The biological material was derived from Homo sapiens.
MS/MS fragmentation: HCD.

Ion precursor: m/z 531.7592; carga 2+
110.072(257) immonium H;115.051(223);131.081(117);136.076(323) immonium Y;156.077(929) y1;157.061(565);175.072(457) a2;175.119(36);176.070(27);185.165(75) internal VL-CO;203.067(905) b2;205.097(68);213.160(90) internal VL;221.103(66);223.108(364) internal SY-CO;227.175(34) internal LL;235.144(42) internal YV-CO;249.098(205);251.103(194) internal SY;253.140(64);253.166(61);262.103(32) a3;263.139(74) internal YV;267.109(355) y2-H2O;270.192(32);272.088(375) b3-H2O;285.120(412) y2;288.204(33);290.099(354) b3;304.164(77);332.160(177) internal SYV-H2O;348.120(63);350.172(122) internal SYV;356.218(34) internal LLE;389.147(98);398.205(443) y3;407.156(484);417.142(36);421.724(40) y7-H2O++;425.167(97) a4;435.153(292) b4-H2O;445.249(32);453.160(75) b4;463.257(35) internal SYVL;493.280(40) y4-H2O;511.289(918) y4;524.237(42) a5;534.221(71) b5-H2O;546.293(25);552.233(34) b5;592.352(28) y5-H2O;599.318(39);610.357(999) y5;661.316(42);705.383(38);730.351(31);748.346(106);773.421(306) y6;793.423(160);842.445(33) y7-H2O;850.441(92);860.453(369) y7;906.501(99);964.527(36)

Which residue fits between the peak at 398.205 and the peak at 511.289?
The peaks are 113.084 apart, matching leucine or isoleucine (L/I) with residue mass 113.084.

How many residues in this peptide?
It has 9 residues.

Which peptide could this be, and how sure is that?
SDSYVLLEH
Probability correct: 0.99

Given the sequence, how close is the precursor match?
Using the theoretical m/z of 531.7587, one obtains an error of +0.9 ppm.

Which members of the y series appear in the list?
y1, y2, y3, y4, y5, y6 and y7.

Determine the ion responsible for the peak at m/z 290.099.
The ion b3 accounts for m/z 290.099: the first 3 residues (SDS), charge 1+.

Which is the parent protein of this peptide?
Anaphase-promoting complex subunit 5 (ANAPC5, Q9UJX4), residues 355 to 363.